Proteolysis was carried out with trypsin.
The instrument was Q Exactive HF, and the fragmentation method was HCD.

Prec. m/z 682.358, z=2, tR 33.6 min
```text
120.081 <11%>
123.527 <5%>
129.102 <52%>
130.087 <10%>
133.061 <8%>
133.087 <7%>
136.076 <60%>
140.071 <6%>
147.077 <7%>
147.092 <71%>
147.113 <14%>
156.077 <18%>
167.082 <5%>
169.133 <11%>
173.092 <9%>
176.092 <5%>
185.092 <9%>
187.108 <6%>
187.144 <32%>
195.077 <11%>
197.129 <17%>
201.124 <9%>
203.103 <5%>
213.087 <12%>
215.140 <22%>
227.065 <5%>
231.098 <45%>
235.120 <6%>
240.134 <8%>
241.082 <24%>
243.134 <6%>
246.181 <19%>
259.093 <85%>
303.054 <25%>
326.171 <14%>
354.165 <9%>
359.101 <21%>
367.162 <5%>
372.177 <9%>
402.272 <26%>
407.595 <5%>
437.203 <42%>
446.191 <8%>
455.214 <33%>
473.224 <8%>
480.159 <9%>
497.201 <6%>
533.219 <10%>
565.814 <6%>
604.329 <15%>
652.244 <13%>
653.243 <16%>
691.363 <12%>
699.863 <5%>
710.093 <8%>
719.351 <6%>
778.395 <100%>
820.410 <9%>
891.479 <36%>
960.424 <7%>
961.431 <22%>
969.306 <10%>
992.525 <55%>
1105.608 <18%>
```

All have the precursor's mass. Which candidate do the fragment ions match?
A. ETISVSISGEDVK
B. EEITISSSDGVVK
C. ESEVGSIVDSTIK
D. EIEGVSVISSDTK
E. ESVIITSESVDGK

Option B.

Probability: 0.90
Interpreted peaks: 129.102 = y1-18, 130.087 = y1-17, 147.113 = y1, 187.144 = int. IT-28, 197.129 = int. IT-18, 201.124 = int. IS, 215.140 = int. IT, 231.098 = a2, 241.082 = b2-18, 243.134 = int. EI, 246.181 = y2, 259.093 = b2, 354.165 = b3-18, 372.177 = b3, 402.272 = y4, 455.214 = b4-18, 473.224 = b4, 604.329 = y6, 691.363 = y7, 778.395 = y8, 891.479 = y9, 992.525 = y10, 1105.608 = y11